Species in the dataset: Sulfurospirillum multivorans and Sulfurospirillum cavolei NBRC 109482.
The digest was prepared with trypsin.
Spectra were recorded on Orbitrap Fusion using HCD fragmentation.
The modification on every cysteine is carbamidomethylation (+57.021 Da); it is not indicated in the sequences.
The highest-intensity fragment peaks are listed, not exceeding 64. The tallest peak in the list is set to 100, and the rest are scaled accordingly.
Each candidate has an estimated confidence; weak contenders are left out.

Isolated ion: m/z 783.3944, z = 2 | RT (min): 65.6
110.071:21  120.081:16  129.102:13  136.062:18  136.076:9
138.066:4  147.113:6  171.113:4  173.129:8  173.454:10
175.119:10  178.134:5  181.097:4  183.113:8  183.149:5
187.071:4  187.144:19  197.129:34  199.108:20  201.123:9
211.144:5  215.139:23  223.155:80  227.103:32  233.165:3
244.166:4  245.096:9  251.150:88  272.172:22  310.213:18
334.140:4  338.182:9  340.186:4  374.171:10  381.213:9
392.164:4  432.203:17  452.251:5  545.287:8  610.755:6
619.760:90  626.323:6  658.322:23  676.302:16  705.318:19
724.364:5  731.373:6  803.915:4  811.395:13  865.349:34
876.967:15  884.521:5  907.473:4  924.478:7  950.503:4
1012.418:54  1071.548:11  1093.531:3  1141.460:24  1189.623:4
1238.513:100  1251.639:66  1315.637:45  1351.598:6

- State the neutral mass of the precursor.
  Taking the proton mass 1.00728 off the m/z and then multiplying by 2 gives 1564.774 Da.

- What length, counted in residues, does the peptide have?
  Its length is 13 residues.

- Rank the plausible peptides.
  {"HLPM[+15.9949]FLSGLSEYR": 0.99}

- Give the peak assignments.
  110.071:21 [imm. H]  120.081:16 [imm. F]  129.102:13 [?]  136.062:18 [?]  136.076:9 [imm. Y]
138.066:4 [?]  147.113:6 [?]  171.113:4 [?]  173.129:8 [?]  173.454:10 [?]
175.119:10 [y(1)]  178.134:5 [?]  181.097:4 [?]  183.113:8 [?]  183.149:5 [?]
187.071:4 [?]  187.144:19 [?]  197.129:34 [?]  199.108:20 [?]  201.123:9 [?]
211.144:5 [?]  215.139:23 [?]  223.155:80 [a(2)]  227.103:32 [?]  233.165:3 [?]
244.166:4 [?]  245.096:9 [?]  251.150:88 [b(2)]  272.172:22 [?]  310.213:18 [?]
334.140:4 [?]  338.182:9 [y(2)]  340.186:4 [?]  374.171:10 [?]  381.213:9 [?]
392.164:4 [PM[+15.9949]F internal]  432.203:17 [?]  452.251:5 [?]  545.287:8 [?]  610.755:6 [?]
619.760:90 [?]  626.323:6 [y(11)-CH4SO 2+]  658.322:23 [y(11) 2+]  676.302:16 [?]  705.318:19 [?]
724.364:5 [y(6)]  731.373:6 [?]  803.915:4 [?]  811.395:13 [y(7)]  865.349:34 [?]
876.967:15 [?]  884.521:5 [?]  907.473:4 [?]  924.478:7 [y(8)]  950.503:4 [?]
1012.418:54 [?]  1071.548:11 [y(9)]  1093.531:3 [?]  1141.460:24 [?]  1189.623:4 [?]
1238.513:100 [?]  1251.639:66 [y(11)-CH4SO]  1315.637:45 [y(11)]  1351.598:6 [?]
Another precursor seems to contribute: LTLPEFCCLCPR (2+, m/z 783.37): 215.14 = b(2), 272.17 = y(2), 432.20 = y(3), 545.29 = y(4), 705.32 = y(5), 865.35 = y(6), 1012.42 = y(7), 1141.46 = y(8), 1238.51 = y(9), 1351.60 = y(10)